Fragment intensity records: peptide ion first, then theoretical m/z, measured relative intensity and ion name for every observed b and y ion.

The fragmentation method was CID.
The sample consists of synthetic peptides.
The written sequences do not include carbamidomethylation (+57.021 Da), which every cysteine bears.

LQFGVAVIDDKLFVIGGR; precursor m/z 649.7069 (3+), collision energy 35
242.150 = 0.060 [b2]
289.162 = 0.020 [y3]
389.218 = 0.020 [b3]
402.246 = 0.030 [y4]
501.314 = 0.030 [y5]
502.798 = 0.010 [y9++]
545.308 = 0.020 [b5]
560.311 = 0.010 [y10++]
616.345 = 0.020 [b6]
666.388 = 0.030 [y12++]
701.906 = 0.100 [y13++]
715.414 = 0.020 [b7]
723.903 = 0.020 [b13++]
751.440 = 0.020 [y14++]
773.437 = 0.020 [b14++]
779.951 = 0.160 [y15++]
829.979 = 0.010 [b15++]
853.485 = 1.000 [y16++]
917.515 = 0.030 [y17++]

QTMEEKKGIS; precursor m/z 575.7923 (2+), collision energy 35
230.114 = 0.200 [b2]
266.676 = 0.080 [y5++]
361.154 = 0.080 [b3]
374.171 = 0.040 [b6++]
395.719 = 0.160 [y7++]
404.250 = 0.160 [y4]
461.239 = 0.240 [y8++]
511.763 = 0.040 [y9++]
523.271 = 0.520 [b9++]
532.345 = 1.000 [y5]
619.239 = 0.080 [b5]
661.388 = 0.440 [y6]
747.334 = 0.080 [b6]
790.430 = 0.360 [y7]
875.429 = 0.080 [b7]
921.471 = 0.600 [y8]

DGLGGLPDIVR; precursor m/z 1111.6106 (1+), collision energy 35
387.271 = 0.060 [y3]
599.351 = 0.020 [y5]
769.457 = 0.010 [y7]
826.478 = 0.010 [y8]
939.562 = 0.020 [y9]
996.584 = 1.000 [y10]

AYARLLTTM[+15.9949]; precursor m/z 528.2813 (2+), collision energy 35
166.053 = 0.115 [y1]
235.108 = 0.042 [b2]
267.101 = 0.177 [y2]
306.145 = 0.042 [b3]
368.149 = 0.594 [y3]
395.235 = 0.010 [b7++]
411.231 = 0.031 [y7++]
445.758 = 0.010 [b8++]
462.246 = 0.083 [b4]
481.233 = 0.073 [y4]
492.763 = 0.052 [y8++]
575.330 = 0.073 [b5]
594.317 = 0.042 [y5]
688.414 = 1.000 [b6]
750.418 = 0.042 [y6]
789.462 = 0.302 [b7]
821.455 = 0.135 [y7]
890.509 = 0.208 [b8]

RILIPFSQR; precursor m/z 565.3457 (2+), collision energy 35
175.119 = 0.140 [y1]
269.143 = 0.040 [y4++]
270.192 = 0.030 [b2]
297.210 = 0.020 [b5++]
303.178 = 0.040 [y2]
317.669 = 0.020 [y5++]
374.211 = 0.020 [y6++]
383.277 = 0.110 [b3]
390.210 = 0.040 [y3]
414.261 = 0.020 [b7++]
478.290 = 0.010 [b8++]
496.361 = 1.000 [b4]
537.278 = 0.110 [y4]
593.413 = 0.030 [b5]
634.331 = 0.590 [y5]
740.482 = 0.260 [b6]
747.415 = 0.190 [y6]
827.514 = 0.140 [b7]
860.499 = 0.300 [y7]
955.572 = 0.390 [b8]
973.583 = 0.580 [y8]

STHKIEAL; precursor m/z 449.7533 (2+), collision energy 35
132.102 = 0.020 [y1]
189.087 = 0.040 [b2]
203.139 = 0.070 [y2]
326.146 = 0.060 [b3]
332.182 = 0.030 [y3]
348.687 = 0.030 [b6++]
355.713 = 1.000 [y6++]
384.206 = 0.380 [b7++]
406.237 = 0.100 [y7++]
454.241 = 0.010 [b4]
567.325 = 0.060 [b5]
573.361 = 0.130 [y5]
696.367 = 0.130 [b6]
710.420 = 0.170 [y6]
767.405 = 0.080 [b7]

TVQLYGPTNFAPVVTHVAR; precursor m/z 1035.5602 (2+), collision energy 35
329.182 = 0.045 [b3]
345.224 = 0.030 [y3]
442.266 = 0.091 [b4]
482.283 = 0.106 [y4]
583.331 = 0.212 [y5]
605.329 = 0.076 [b5]
662.351 = 0.076 [b6]
682.399 = 0.167 [y6]
704.888 = 0.061 [y13++]
733.399 = 0.121 [y14++]
759.404 = 0.030 [b7]
781.468 = 0.045 [y7]
814.931 = 0.242 [y15++]
860.451 = 0.045 [b8]
863.452 = 0.273 [b16++]
871.473 = 0.197 [y16++]
878.521 = 0.985 [y8]
912.986 = 0.045 [b17++]
935.502 = 0.167 [y17++]
948.504 = 0.061 [b18++]
949.558 = 0.561 [y9]
974.494 = 0.030 [b9]
985.036 = 0.030 [y18++]
1096.626 = 0.288 [y10]
1121.563 = 0.151 [b10]
1192.600 = 0.136 [b11]
1210.669 = 0.167 [y11]
1311.717 = 0.045 [y12]
1388.721 = 0.045 [b13]
1408.770 = 0.682 [y13]
1465.791 = 1.000 [y14]
1487.789 = 0.061 [b14]
1588.837 = 0.030 [b15]
1628.854 = 0.258 [y15]
1725.896 = 0.015 [b16]
1741.938 = 0.045 [y16]
1824.964 = 0.045 [b17]
1896.001 = 0.076 [b18]

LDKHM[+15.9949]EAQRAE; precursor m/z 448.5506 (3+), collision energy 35
229.118 = 0.122 [b2]
321.157 = 0.049 [b5++]
352.172 = 0.024 [y6++]
357.213 = 0.024 [b3]
375.199 = 0.073 [y3]
385.679 = 0.171 [b6++]
421.197 = 0.488 [b7++]
425.690 = 0.268 [y7++]
485.227 = 0.098 [b8++]
494.272 = 0.317 [b4]
503.257 = 0.317 [y4]
558.267 = 1.000 [y9++]
574.294 = 0.268 [y5]
598.796 = 0.098 [b10++]
615.780 = 0.805 [y10++]
703.337 = 0.122 [y6]
850.372 = 0.049 [y7]

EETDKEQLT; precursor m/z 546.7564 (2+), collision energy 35
233.150 = 0.133 [y2]
259.092 = 0.050 [b2]
360.140 = 0.017 [b3]
361.208 = 0.033 [y3]
366.656 = 0.017 [b6++]
417.714 = 0.117 [y7++]
430.685 = 0.100 [b7++]
475.167 = 0.050 [b4]
482.235 = 0.050 [y8++]
487.227 = 1.000 [b8++]
490.251 = 0.067 [y4]
603.262 = 0.017 [b5]
618.346 = 0.083 [y5]
732.305 = 0.033 [b6]
733.373 = 0.083 [y6]
834.420 = 0.183 [y7]
860.363 = 0.150 [b7]
973.447 = 0.167 [b8]

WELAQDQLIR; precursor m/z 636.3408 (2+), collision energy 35
316.129 = 0.124 [b2]
401.287 = 0.082 [y3]
422.238 = 0.113 [y7++]
429.213 = 0.103 [b3]
478.780 = 0.412 [y8++]
500.250 = 0.021 [b4]
529.346 = 0.021 [y4]
543.301 = 0.082 [y9++]
628.309 = 1.000 [b5]
644.373 = 0.021 [y5]
772.431 = 0.010 [y6]
843.468 = 0.474 [y7]
871.394 = 0.021 [b7]
956.552 = 0.062 [y8]
1097.563 = 0.052 [b9]

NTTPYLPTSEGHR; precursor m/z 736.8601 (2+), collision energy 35
216.098 = 0.050 [b2]
317.146 = 0.030 [b3]
369.199 = 0.030 [y3]
448.733 = 0.030 [y8++]
498.242 = 0.020 [y4]
530.265 = 0.020 [y9++]
577.262 = 0.020 [b5]
578.791 = 0.870 [y10++]
585.274 = 0.040 [y5]
629.315 = 0.530 [y11++]
679.839 = 0.050 [y12++]
686.322 = 0.020 [y6]
690.346 = 0.140 [b6]
783.374 = 1.000 [y7]
896.458 = 0.150 [y8]
1059.522 = 0.050 [y9]
1156.575 = 1.000 [y10]
1257.622 = 0.050 [y11]
1298.601 = 0.020 [b12]